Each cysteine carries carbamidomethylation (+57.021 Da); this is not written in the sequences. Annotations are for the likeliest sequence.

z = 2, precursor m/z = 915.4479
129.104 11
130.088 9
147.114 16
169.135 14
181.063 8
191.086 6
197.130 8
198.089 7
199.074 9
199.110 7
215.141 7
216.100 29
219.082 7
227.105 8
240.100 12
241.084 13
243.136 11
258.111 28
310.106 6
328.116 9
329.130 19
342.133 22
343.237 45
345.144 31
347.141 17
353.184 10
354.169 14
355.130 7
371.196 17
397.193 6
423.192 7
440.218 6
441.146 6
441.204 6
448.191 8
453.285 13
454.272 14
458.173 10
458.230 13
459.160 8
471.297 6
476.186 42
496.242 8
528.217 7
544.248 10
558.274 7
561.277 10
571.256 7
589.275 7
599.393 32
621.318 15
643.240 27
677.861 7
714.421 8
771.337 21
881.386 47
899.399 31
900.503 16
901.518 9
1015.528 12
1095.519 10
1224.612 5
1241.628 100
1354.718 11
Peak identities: 147.114 [y_1], 343.237 [y_3], 471.297 [y_4], 599.393 [y_5], 714.421 [y_6], 900.503 [y_7], 1015.528 [y_8], 1241.628 [y_10], 621.318 [y_10++], 1354.718 [y_11], 677.861 [y_11++], 219.082 [b_2], 347.141 [b_3], 476.186 [b_4], 589.275 [b_5], 129.104 [y_1-H2O], 130.088 [y_1-NH3], 453.285 [y_4-H2O], 454.272 [y_4-NH3], 1224.612 [y_10-NH3], 329.130 [b_3-H2O], 458.173 [b_4-H2O], 459.160 [b_4-NH3], 571.256 [b_5-H2O], 191.086 [a_2], 448.191 [a_4], 561.277 [a_5], 169.135 [internal-PV-CO], 197.130 [internal-PV], 198.089 [internal-SQ-H2O], 199.110 [internal-PE-CO], 215.141 [internal-EL-CO], 216.100 [internal-SQ], 227.105 [internal-PE], 240.100 [internal-QE-H2O], 243.136 [internal-EL], 258.111 [internal-QE], 342.133 [internal-PED], 345.144 [internal-SQE], 353.184 [internal-QEL-H2O], 371.196 [internal-QEL], 458.230 [internal-SQEL], 528.217 [internal-PEDW], 558.274 [internal-WDKQ], 643.240 [internal-PEDWD], 771.337 [internal-PEDWDK]
Peptide: MSQELPEDWDKQPVK
ID confidence: 99%
Modified residues: none
Molecular formula: C80H124N20O27S
Calculated mass: 1828.8665 Da
Precursor mass error: +8.0 ppm
Matched intensity: 78%
Bonds covered: 11 of 14
Taxon: Homo sapiens
Order taken from the database: M1-S2, P6-E7, P13-V14

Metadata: Sample species: Homo sapiens. Fragmentation was carried out by HCD.